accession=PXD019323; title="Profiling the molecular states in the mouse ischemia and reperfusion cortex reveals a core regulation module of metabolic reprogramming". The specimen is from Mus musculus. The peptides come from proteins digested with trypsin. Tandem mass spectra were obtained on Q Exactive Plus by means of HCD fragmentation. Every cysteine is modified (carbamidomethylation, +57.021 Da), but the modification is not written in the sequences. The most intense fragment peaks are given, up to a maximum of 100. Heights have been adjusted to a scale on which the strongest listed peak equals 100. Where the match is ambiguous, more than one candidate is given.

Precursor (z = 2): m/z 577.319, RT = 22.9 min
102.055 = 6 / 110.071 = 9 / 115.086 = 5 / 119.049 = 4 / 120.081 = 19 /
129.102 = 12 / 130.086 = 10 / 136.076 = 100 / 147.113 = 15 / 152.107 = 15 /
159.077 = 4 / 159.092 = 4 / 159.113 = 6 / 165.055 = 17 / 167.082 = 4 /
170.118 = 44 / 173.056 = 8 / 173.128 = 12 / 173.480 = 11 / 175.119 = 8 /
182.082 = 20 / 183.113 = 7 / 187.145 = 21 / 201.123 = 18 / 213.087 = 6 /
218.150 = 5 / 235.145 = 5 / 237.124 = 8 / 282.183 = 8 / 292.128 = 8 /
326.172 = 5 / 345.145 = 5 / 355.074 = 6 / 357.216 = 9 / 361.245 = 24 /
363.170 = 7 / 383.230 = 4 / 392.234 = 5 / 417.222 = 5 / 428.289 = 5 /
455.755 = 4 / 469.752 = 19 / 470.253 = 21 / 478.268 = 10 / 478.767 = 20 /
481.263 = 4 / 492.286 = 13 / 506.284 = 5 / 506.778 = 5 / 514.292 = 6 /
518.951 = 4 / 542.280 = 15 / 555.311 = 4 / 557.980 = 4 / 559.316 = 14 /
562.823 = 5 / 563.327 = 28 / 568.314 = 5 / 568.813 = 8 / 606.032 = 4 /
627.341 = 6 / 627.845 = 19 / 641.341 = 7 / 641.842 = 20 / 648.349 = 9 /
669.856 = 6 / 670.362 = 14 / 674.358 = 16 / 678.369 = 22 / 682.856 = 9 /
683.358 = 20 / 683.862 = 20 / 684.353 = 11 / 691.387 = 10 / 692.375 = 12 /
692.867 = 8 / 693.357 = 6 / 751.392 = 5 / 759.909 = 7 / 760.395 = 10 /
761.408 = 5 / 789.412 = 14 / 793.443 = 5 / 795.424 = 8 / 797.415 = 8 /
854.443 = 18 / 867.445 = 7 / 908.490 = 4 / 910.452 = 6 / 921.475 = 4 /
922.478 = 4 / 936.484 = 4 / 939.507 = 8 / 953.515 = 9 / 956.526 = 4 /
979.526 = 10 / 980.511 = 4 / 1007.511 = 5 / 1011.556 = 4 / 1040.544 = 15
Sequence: LSVYQAMK[hydroxyisobutyryl]K
Confidence in the match: 0.90
Mods: hydroxyisobutyrylation on K8
Formula: C52H88N12O15S
Bond coverage: 8 of 8
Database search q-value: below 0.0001
From protein: Plectin (Plec, Q9QXS1)
Position in protein: 4091-4099
Organism: Mus musculus
Observed mass: 1152.623 Da
Residues the ladder does not order: none
Explained peaks:
mz,ion
136.076,immonium Y
563.327,y4
361.245,y2
201.123,b2
854.443,y6
674.358,y5-NH3
147.113,y1
1040.544,y8
492.286,y3
129.102,y1-H2O
173.128,a2
130.086,y1-NH3
691.387,y5
953.515,y7
282.183,b3-H2O
183.113,b2-H2O
568.314,precursor-H2O 2+
936.484,y7-NH3